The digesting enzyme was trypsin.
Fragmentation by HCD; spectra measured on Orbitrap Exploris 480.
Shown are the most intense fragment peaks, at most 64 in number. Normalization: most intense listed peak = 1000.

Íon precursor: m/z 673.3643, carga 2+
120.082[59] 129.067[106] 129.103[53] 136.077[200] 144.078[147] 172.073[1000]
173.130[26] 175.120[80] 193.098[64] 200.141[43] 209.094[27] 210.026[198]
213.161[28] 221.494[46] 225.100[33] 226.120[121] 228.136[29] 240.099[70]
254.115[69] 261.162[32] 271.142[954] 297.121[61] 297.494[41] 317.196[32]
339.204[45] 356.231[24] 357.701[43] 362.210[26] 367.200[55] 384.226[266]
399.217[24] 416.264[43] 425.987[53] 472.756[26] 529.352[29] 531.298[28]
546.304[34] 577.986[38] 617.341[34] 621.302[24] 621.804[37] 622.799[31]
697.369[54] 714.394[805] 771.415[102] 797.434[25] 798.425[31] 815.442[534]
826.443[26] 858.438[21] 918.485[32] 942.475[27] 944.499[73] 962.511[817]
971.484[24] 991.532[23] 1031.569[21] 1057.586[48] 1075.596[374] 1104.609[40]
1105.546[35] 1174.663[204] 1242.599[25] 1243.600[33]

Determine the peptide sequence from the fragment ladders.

The neutral mass of the precursor (m/z 673.3643, 2+) is 1344.714 Da.

In the y series, reading runs from the C-terminus and begins at water plus a proton (19.018):
y1 175.120: +156.102 = R
y3 317.196: +142.076 = perhaps A + A
y5 546.304: +229.108 = a gap that may be Q + T (this step gives no order)
y6 617.341: +71.037 = A
y7 714.394: +97.053 = P
y8 815.442: +101.048 = T
y9 962.511: +147.069 = F
y10 1075.596: +113.085 = L/I
y11 1174.663: +99.067 = V
Mass difference, last y ion to MH+: 171.06 = a gap that may be G + N (this step gives no order)

Here is the b series, read from the N-terminus and starting from a proton (1.007):
b? 172.073: +171.066 = a gap that may be G + N (this step gives no order)
b? 271.142: +99.069 = V
b? 384.226: +113.084 = L/I
b? 531.298: +147.072 = F

So far the sequence reads [gap 171.066]VLFTPA[gap 229.108][gap 142.076]R, with masses in place of the unread parts. Any L could be I.

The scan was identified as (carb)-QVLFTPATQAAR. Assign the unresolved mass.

The gap of 171.066 is (carb)-Q, calculated 171.064.
The gap of 229.108 is TQ, calculated 229.106.
The gap of 142.076 is AA, calculated 142.074.
Peptide mass: 1344.715 Da (calculated).

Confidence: probable
Peak identities: {"immonium F": 120.082, "a1": 144.078, "b1": 172.073, "y1": 175.120, "VL internal": 213.161, "b2-17": 254.115, "LF internal": 261.162, "b2": 271.142, "y3": 317.196, "a3": 356.231, "y7^2+": 357.701, "LFT internal": 362.210, "b3-17": 367.200, "b3": 384.226, "y8-18^2+": 399.217, "y9-18^2+": 472.756, "b4": 531.298, "y5": 546.304, "y6": 617.341, "y7-17": 697.369, "y7": 714.394, "y8-18": 797.434, "y8": 815.442, "y9-18": 944.499, "y9": 962.511, "y10-18": 1057.586, "y10": 1075.596, "y11": 1174.663}